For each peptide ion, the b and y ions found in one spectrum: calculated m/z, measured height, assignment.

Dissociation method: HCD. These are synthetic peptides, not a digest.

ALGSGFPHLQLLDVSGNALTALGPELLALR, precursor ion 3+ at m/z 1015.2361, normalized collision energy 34
175.119 : 19 = y1
185.128 : 9 = b2
242.150 : 5 = b3
288.203 : 8 = y2
329.182 : 4 = b4
359.240 : 7 = y3
472.324 : 5 = y4
585.408 : 8 = y5
675.364 : 5 = b13++
811.504 : 41 = y7
868.525 : 100 = y8
880.468 : 12 = b9
889.465 : 18 = b18++
981.609 : 46 = y9
1008.526 : 8 = b10
1052.646 : 33 = y10
1121.610 : 11 = b11
1153.694 : 55 = y11
1234.694 : 9 = b12
1266.778 : 22 = y12
1337.815 : 5 = y13
1349.721 : 12 = b13
1448.790 : 9 = b14
1595.911 : 4 = y16
1777.923 : 5 = b18

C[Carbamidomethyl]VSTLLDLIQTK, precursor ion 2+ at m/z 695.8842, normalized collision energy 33
147.113 : 16 = y1
248.160 : 17 = y2
260.106 : 54 = b2
347.138 : 23 = b3
376.219 : 37 = y3
448.186 : 4 = b4
489.303 : 26 = y4
602.387 : 26 = y5
717.414 : 37 = y6
789.381 : 4 = b7
830.498 : 51 = y7
943.582 : 26 = y8
1044.630 : 26 = y9
1131.662 : 100 = y10
1230.730 : 3 = y11

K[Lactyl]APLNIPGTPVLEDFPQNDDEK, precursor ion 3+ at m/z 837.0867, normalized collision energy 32
147.113 : 15 = y1
241.652 : 1 = b4++
272.160 : 23 = b2
276.155 : 11 = y2
369.213 : 4 = b3
391.182 : 7 = y3
423.185 : 29 = y7++
432.253 : 1 = b8++
482.297 : 8 = b4
482.777 : 6 = b9++
496.720 : 2 = y8++
506.209 : 8 = y4
554.233 : 1 = y9++
580.837 : 3 = b11++
596.340 : 14 = b5
620.252 : 16 = y5
709.424 : 73 = b6
748.311 : 4 = y6
759.414 : 3 = b14++
773.357 : 8 = y13++
806.477 : 4 = b7
845.364 : 100 = y7
900.918 : 4 = y16++
957.460 : 1 = y17++
964.546 : 21 = b9
992.432 : 29 = y8
1107.459 : 25 = y9
1119.550 : 1 = y20++
1160.667 : 6 = b11
1236.501 : 16 = y10
1273.751 : 1 = b12
1349.586 : 17 = y11
1448.654 : 1 = y12
1545.707 : 10 = y13
1664.889 : 1 = b15
1703.776 : 1 = y15
1800.829 : 3 = y16

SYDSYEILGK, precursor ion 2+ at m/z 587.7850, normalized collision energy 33
147.113 : 28 = y1
204.134 : 39 = y2
251.103 : 44 = b2
317.218 : 52 = y3
366.130 : 25 = b3
405.224 : 5 = y7++
430.302 : 22 = y4
453.162 : 3 = b4
559.345 : 18 = y5
722.408 : 18 = y6
809.440 : 39 = y7
924.467 : 100 = y8
1087.531 : 3 = y9

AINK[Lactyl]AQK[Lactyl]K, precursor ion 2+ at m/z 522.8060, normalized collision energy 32
147.113 : 22 = y1
185.128 : 40 = b2
299.171 : 13 = b3
347.229 : 25 = y2
373.724 : 2 = y5++
430.745 : 22 = y6++
475.287 : 20 = y3
487.287 : 5 = y7++
499.287 : 8 = b4
546.325 : 53 = y4
570.325 : 4 = b5
698.383 : 1 = b6
746.441 : 26 = y5
860.484 : 100 = y6
898.499 : 1 = b7
973.568 : 1 = y7

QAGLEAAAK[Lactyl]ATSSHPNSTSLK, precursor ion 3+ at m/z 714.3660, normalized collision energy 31
147.113 : 7 = y1
200.103 : 6 = b2
257.124 : 3 = b3
260.197 : 2 = y2
268.158 : 1 = y5++
325.179 : 9 = y6++
347.229 : 1 = y3
370.208 : 2 = b4
373.706 : 1 = y7++
442.235 : 2 = y8++
448.277 : 1 = y4
456.743 : 1 = b9++
492.261 : 1 = b10++
499.251 : 1 = b5
529.267 : 2 = y10++
535.309 : 1 = y5
570.288 : 1 = b6
579.791 : 2 = y11++
615.310 : 3 = y12++
641.325 : 2 = b7
649.352 : 1 = y6
712.362 : 1 = b8
715.368 : 100 = y13++
746.404 : 9 = y7
750.886 : 5 = y14++
786.405 : 4 = y15++
821.923 : 9 = y16++
847.411 : 1 = b17++
883.463 : 2 = y8
886.445 : 3 = y17++
942.987 : 1 = y18++
970.495 : 3 = y9
971.497 : 4 = y19++
983.516 : 1 = b10
1007.016 : 1 = y20++
1057.527 : 4 = y10
1158.575 : 4 = y11
1171.595 : 1 = b12
1229.612 : 3 = y12
1429.728 : 1 = y13
1500.765 : 1 = y14
1571.802 : 1 = y15

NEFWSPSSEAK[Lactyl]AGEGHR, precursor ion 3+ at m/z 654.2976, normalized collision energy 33
175.119 : 44 = y1
244.093 : 62 = b2
312.178 : 6 = y2
313.654 : 3 = y6++
369.199 : 20 = y3
391.161 : 54 = b3
413.712 : 4 = y7++
449.230 : 4 = y8++
498.242 : 5 = y4
513.752 : 3 = y9++
555.263 : 52 = y5
557.268 : 10 = y10++
577.241 : 3 = b4
600.784 : 13 = y11++
626.300 : 81 = y6
649.310 : 100 = y12++
664.273 : 5 = b5
692.826 : 57 = y13++
785.866 : 7 = y14++
826.417 : 40 = y7
859.400 : 9 = y15++
897.454 : 41 = y8
1026.496 : 22 = y9
1113.528 : 34 = y10
1200.560 : 32 = y11
1297.613 : 51 = y12
1384.645 : 18 = y13

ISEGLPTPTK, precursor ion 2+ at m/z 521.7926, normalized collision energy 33
147.113 : 12 = y1
201.123 : 25 = b2
248.160 : 5 = y2
272.160 : 7 = y5++
330.166 : 1 = b3
345.213 : 72 = y3
387.187 : 14 = b4
446.261 : 8 = y4
500.271 : 2 = b5
543.314 : 79 = y5
656.398 : 7 = y6
713.419 : 42 = y7
842.462 : 48 = y8
929.494 : 100 = y9

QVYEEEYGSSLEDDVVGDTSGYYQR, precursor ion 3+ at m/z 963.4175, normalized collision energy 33
175.119 : 14 = y1
228.134 : 8 = b2
303.178 : 7 = y2
391.198 : 3 = b3
466.241 : 13 = y3
520.240 : 4 = b4
629.304 : 9 = y4
649.283 : 6 = b5
686.326 : 19 = y5
773.358 : 18 = y6
778.325 : 13 = b6
874.405 : 38 = y7
941.389 : 10 = b7
989.432 : 15 = y8
998.410 : 4 = b8
1046.454 : 100 = y9
1085.442 : 4 = b9
1145.522 : 61 = y10
1244.591 : 8 = y11